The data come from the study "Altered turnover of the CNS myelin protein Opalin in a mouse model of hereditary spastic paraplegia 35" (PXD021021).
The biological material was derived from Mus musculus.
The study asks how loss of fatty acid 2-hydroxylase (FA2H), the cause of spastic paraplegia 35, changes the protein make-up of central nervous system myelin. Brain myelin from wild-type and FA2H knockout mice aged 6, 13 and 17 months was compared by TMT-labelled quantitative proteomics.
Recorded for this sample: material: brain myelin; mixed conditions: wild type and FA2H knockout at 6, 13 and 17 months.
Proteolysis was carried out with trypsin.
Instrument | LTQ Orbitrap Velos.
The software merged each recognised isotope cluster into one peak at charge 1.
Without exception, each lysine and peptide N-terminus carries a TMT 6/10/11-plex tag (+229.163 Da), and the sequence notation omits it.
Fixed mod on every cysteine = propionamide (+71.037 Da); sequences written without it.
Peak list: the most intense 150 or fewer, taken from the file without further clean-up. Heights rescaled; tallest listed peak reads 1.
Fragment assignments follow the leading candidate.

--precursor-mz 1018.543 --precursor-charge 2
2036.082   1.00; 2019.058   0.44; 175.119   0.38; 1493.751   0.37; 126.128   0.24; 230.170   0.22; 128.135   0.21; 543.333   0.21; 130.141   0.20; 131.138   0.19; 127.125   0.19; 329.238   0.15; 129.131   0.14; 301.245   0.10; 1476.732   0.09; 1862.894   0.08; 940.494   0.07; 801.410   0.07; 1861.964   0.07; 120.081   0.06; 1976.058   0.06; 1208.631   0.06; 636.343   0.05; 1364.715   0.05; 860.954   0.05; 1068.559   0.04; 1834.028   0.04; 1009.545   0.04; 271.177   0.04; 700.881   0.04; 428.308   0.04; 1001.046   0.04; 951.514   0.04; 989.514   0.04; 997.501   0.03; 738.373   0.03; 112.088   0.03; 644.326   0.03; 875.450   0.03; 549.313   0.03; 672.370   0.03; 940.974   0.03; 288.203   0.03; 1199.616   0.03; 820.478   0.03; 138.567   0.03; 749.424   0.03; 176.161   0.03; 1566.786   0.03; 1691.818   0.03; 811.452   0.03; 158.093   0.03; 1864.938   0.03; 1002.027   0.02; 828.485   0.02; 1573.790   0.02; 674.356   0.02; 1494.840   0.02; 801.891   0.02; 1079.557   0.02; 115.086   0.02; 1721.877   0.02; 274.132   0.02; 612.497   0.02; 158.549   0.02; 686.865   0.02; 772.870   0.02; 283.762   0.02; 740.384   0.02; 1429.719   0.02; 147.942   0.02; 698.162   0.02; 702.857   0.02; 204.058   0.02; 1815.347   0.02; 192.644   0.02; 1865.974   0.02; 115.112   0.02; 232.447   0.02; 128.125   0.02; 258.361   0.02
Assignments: 175.119 = y(1) | 288.203 = y(2) | 549.313 = y(5) | 636.343 = y(6) | 749.424 = y(7) | 820.478 = y(8) | 951.514 = y(9) | 1079.557 = y(10) | 1208.631 = y(11) | 1364.715 = y(12) | 1493.751 = y(13) | 329.238 = b(1) | 428.308 = b(2) | 543.333 = b(3) | 672.370 = b(4) | 828.485 = b(5) | 644.326 = b(9)^2 | 700.881 = b(10)^2 | 801.410 = b(13)^2 | 1861.964 = b(15) | 158.093 = y(1)-17 | 271.177 = y(2)-17 | 674.356 = y(12)-17^2 | 1476.732 = y(13)-17 | 738.373 = y(13)-18^2 | 811.452 = b(5)-17 | 940.494 = b(6)-17 | 1068.559 = b(7)-17 | 1199.616 = b(8)-17 | 301.245 = a(1) | 1009.545 = precursor-18^2 | 2036.082 = precursor | 112.088 = Imm-R-17 | 120.081 = Imm-F | 230.170 = intact tag | 126.128 = reporter | 127.125 = reporter | 128.125 = reporter | 128.135 = reporter | 129.131 = reporter | 130.141 = reporter | 131.138 = reporter
Assignment: VVDEREQMAISGGFIR
Conf.: 99%
Formula: C85[13C]4H147N24[15N]O27S; Monoisotopic mass: 2035.0723 Da; Matched intensity: 77%; Cleavages seen: 14 of 15; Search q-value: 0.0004; Taxon: Mus musculus; Order not fixed by the main ion series: none